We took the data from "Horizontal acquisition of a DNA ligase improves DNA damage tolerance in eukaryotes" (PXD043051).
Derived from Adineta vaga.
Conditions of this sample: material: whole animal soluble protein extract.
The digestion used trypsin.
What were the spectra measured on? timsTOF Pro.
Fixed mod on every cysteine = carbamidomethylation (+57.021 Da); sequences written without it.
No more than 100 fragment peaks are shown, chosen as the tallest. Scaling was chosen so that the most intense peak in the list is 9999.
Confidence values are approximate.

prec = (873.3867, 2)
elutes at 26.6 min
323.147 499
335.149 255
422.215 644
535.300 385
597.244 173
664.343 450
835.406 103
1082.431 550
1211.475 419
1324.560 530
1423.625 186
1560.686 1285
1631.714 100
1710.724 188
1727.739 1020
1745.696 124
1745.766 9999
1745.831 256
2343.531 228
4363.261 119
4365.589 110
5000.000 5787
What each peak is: 1745.77 precursor, 1560.69 y(13), 422.22 b(4), 1082.43 y(9), 1324.56 y(11), 323.15 b(3), 664.34 b(6), 1211.48 y(10), 535.30 b(5), 335.15 y(2), 1423.63 y(12), 597.24 y(4), 835.41 b(8), 1631.71 y(14)
Putative peptide: NAHVLEGNNAEFDCR, probability 99%
Modified residues: only the fixed ones; Mass error: +0.1 ppm; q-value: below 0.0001; Observed mass: 1744.759 Da